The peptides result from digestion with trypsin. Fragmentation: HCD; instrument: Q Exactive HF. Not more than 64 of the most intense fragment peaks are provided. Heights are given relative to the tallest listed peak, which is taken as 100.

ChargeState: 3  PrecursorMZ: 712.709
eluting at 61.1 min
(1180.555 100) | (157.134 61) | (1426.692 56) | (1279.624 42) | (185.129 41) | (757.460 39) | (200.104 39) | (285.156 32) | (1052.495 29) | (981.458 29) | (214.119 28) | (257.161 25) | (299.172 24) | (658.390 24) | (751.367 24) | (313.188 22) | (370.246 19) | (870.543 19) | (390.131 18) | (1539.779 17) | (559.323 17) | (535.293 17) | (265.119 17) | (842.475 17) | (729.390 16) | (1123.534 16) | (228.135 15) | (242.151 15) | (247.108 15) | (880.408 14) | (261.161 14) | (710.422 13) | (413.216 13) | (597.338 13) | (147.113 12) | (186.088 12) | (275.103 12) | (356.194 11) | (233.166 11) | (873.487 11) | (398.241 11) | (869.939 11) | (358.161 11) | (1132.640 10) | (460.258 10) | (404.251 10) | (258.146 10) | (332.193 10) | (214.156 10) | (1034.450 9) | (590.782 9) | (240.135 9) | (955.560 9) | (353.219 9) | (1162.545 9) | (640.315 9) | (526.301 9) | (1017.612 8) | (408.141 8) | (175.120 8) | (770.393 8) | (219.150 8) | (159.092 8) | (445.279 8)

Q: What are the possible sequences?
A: LAGGVAQIFVGAATESEMKEK (0.99)

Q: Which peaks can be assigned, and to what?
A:
147.113,y(1) +K
404.251,y(3) +KE
535.293,y(4) +M
751.367,y(6) +SE
880.408,y(7) +E
981.458,y(8) +T
1052.495,y(9) +A
1123.534,y(10) +A
1180.555,y(11) +G
590.782,y(11)^2
1279.624,y(12) +V
640.315,y(12)^2
1426.692,y(13) +F
1539.779,y(14) +I
770.393,y(14)^2
869.939,y(16)^2 +AQ
185.129,b(2) +LA
242.151,b(3) +G
299.172,b(4) +G
398.241,b(5) +V
597.338,b(7) +AQ
710.422,b(8) +I
258.146,y(2)-H2O
1162.545,y(11)-H2O
157.134,a(2)
214.156,a(3)
370.246,a(5)
186.088,internal-AGG
200.104,internal-AQ
214.119,internal-GGV
228.135,internal-GVA
233.166,internal-IF-CO
261.161,internal-IF
285.156,internal-AGGV
313.188,internal-AQI
356.194,internal-GVAQ
460.258,internal-AQIF

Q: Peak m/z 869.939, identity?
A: m/z 869.939, ion y(16)^2, the last 16 residues (AQIFVGAATESEMKEK), charge 2+.

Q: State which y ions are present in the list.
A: y1, y3, y4, y6, y7, y8, y9, y10, y11, y12, y13, y14 and y16.

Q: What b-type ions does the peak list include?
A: b2, b3, b4, b5, b7 and b8.